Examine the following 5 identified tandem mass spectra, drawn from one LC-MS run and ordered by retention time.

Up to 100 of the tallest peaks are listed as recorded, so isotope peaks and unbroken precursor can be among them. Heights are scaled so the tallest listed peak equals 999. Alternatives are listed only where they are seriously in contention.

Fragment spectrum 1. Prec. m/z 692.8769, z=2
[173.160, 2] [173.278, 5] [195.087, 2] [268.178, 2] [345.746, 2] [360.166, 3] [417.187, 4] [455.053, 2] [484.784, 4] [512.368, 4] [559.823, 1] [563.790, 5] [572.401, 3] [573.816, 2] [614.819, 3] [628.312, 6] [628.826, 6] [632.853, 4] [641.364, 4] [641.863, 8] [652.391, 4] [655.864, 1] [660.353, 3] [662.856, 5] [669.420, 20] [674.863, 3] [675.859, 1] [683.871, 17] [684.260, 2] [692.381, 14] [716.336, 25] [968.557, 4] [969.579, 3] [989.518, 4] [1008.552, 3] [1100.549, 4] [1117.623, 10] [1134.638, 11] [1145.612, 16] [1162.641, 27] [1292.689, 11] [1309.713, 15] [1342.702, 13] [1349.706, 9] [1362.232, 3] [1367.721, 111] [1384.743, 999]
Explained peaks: 360.166 is y3 +HFG, 417.187 is y4 +G, 716.336 is y7 +LGE, 1100.549 is y10 +IRD, 628.826 is y11²⁺ +R, 669.420 is b5, 968.557 is b8 +LGE, 484.784 is b8²⁺, 1162.641 is b10 +GH, 1309.713 is b11 +F, 268.178 is b2-NH3, 652.391 is b5-NH3, 1008.552 is b9-NH3, 1145.612 is b10-NH3, 1292.689 is b11-NH3, 683.871 is prec-H2O²⁺, 1384.743 is prec
Peptide: KRIRDLGEGHFG
Probability correct: 0.90

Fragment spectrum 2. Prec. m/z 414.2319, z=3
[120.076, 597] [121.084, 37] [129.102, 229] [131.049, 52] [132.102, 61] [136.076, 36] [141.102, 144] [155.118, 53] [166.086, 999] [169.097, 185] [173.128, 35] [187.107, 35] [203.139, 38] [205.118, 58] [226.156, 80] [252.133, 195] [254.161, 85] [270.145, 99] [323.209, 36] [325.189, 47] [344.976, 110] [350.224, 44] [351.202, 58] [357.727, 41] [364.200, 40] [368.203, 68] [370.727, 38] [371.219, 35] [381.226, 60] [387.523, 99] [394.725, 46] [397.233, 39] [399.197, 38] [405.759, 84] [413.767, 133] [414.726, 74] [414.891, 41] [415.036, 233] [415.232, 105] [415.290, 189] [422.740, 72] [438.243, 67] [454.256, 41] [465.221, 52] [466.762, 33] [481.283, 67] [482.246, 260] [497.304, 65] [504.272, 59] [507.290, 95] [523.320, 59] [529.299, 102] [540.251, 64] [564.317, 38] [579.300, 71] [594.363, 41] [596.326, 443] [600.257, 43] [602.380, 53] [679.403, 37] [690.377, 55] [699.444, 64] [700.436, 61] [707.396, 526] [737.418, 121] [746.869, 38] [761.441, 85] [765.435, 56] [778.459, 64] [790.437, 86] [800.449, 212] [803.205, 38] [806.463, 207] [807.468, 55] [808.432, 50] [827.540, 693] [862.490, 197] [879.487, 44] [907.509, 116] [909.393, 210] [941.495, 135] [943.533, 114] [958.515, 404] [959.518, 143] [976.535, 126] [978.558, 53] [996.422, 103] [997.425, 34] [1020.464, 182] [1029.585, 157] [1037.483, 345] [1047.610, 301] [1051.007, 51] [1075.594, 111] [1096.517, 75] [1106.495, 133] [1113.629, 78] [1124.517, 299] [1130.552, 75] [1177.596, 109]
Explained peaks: 166.086 is y1 +F, 1029.585 is y9, 368.203 is b3 +NPR, 482.246 is b4 +N, 579.300 is b5 +P, 707.396 is b6 +K, 438.243 is b8²⁺ +PA, 976.535 is b9 +T, 1075.594 is b10 +V, 371.219 is y7-H2O²⁺, 465.221 is b4-NH3, 690.377 is b6-NH3, 958.515 is b9-H2O, 529.299 is b10-H2O²⁺, 679.403 is a6, 1047.610 is a10, 252.133 is int(PAT-H2O), 270.145 is int(PAT), 323.209 is int(PKP), 594.363 is int(PKPATV), 959.518 is b9-H2O+i
Peptide: NPRNPKPATVF
Probability correct: 0.99

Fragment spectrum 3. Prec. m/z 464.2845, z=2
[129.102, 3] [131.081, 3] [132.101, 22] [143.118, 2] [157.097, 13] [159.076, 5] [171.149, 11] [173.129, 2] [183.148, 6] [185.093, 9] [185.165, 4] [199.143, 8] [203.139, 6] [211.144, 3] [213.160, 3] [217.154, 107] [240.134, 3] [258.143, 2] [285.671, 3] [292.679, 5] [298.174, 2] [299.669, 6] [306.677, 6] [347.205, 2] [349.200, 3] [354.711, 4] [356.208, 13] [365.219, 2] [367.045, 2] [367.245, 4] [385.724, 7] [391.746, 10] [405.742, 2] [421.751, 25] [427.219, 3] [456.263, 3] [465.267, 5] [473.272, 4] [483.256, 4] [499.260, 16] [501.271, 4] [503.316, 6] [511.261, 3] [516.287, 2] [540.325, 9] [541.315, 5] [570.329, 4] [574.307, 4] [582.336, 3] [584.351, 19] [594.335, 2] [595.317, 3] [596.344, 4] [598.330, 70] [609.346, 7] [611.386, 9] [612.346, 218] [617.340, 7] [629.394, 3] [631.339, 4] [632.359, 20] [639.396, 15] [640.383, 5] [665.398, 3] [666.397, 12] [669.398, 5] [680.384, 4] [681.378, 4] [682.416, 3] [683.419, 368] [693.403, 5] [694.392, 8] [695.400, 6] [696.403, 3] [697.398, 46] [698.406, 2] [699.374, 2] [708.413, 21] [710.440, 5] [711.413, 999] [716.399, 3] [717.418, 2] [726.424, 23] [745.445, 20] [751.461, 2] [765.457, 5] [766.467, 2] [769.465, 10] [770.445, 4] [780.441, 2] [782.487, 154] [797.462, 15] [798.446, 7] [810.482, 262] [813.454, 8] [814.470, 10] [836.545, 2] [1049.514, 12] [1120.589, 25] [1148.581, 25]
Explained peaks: 217.154 is y2 +VV, 717.418 is y7, 814.470 is y8 +P, 211.144 is b2 +LP, 367.245 is b3 +R, 612.346 is b6 +SSA, 306.677 is b6²⁺, 711.413 is b7 +V, 356.208 is b7²⁺, 810.482 is b8 +V, 405.742 is b8²⁺, 199.143 is y2-H2O, 594.335 is b6-H2O, 595.317 is b6-NH3, 693.403 is b7-H2O, 694.392 is b7-NH3, 347.205 is b7-H2O²⁺, 183.148 is a2, 584.351 is a6, 683.419 is a7, 782.487 is a8, 131.081 is int(SA-CO), 159.076 is int(SA), 240.134 is int(SAV-H2O), 258.143 is int(SAV), 499.260 is int(PRSSA), 598.330 is int(PRSSAV), 695.400 is b7-NH3+i, 696.403 is b7-NH3+2i
Peptide: LPRSSAVVV
Probability correct: 0.90
Alternatives: RDLNIVVV, probability 0.05
The evidence is split between these peptides.
Likely co-fragmented peptide: SPIEKSGVL, charge 2, m/z 465.27; its peaks: 132.101 is y1, 185.093 is b2, 298.174 is b3, 427.219 is b4, 503.316 is y5, 632.359 is y6, 745.445 is y7

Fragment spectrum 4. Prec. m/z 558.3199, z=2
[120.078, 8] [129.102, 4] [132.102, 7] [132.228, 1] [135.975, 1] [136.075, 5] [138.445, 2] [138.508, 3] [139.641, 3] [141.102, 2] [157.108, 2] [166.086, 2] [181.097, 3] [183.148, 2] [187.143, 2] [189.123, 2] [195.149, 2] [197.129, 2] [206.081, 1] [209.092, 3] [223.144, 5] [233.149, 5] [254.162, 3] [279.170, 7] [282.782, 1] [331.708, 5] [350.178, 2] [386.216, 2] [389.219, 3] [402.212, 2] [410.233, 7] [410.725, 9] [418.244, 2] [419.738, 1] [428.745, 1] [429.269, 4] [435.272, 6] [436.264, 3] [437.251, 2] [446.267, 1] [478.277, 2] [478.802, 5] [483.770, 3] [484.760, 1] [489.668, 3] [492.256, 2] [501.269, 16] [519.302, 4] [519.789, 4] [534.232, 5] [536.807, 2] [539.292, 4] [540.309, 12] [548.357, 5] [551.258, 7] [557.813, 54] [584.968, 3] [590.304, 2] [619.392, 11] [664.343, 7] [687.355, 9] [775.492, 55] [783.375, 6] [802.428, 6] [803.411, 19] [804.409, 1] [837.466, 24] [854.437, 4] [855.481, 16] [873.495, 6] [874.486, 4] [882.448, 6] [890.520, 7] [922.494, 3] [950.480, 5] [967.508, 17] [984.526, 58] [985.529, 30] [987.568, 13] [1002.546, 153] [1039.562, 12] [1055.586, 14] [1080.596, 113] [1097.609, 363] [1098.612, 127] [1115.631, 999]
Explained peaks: 132.102 is y1 +L, 279.170 is y2 +F, 435.272 is y3 +R, 548.357 is y4 +L, 619.392 is y5 +A, 775.492 is y6 +R, 890.520 is y7 +D, 987.568 is y8 +P, 837.466 is b7, 984.526 is b8 +F, 418.244 is y3-NH3, 873.495 is y7-NH3, 437.251 is y7-NH3²⁺, 209.092 is b2-NH3, 551.258 is b5-NH3, 664.343 is b6-NH3, 410.233 is b7-H2O²⁺, 410.725 is b7-NH3²⁺, 967.508 is b8-NH3, 483.770 is b8-H2O²⁺, 1115.631 is prec, 120.078 is F immonium, 985.529 is b8+i
Peptide: QPDRALRFL
Probability correct: 0.90

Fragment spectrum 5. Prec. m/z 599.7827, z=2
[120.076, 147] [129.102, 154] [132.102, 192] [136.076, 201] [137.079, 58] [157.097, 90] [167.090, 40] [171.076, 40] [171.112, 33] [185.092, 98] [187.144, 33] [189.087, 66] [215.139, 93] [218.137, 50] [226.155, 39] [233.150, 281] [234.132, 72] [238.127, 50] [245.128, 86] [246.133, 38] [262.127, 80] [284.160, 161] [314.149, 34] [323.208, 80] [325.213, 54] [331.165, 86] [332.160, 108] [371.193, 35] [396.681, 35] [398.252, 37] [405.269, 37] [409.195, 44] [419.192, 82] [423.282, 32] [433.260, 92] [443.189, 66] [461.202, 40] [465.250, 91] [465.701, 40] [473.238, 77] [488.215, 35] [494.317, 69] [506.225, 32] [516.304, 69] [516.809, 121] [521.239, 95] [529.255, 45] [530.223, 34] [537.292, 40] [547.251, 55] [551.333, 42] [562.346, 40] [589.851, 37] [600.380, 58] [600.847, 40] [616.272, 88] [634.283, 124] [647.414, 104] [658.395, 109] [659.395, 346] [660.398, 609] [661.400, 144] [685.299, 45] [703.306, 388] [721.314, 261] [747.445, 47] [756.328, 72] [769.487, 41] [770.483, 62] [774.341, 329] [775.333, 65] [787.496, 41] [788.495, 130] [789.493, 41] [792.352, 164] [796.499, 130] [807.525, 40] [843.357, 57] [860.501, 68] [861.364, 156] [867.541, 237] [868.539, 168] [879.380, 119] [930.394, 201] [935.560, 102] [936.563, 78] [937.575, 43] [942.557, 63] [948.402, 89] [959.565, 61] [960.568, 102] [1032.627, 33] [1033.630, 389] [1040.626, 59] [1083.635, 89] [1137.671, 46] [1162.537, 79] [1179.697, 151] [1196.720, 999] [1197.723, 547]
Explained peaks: 132.102 is y1 +L, 233.150 is y2 +T, 185.092 is b2 +SP, 332.160 is b3 +F, 419.192 is b4 +S, 506.225 is b5 +S, 634.283 is b6 +Q, 721.314 is b7 +S, 792.352 is b8 +A, 879.380 is b9 +S, 215.139 is y2-H2O, 314.149 is b3-H2O, 488.215 is b5-H2O, 616.272 is b6-H2O, 703.306 is b7-H2O, 774.341 is b8-H2O, 775.333 is b8-NH3, 948.402 is b10-H2O, 157.097 is a2, 547.251 is int(PFSSQ)
Peptide: SPFSSQSASSTL
Probability correct: 0.99

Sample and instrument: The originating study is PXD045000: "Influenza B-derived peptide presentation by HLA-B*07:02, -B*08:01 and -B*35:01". The sample comes from Homo sapiens. No digest: the peptides were measured without adding a protease. Acquisition was done on Q Exactive.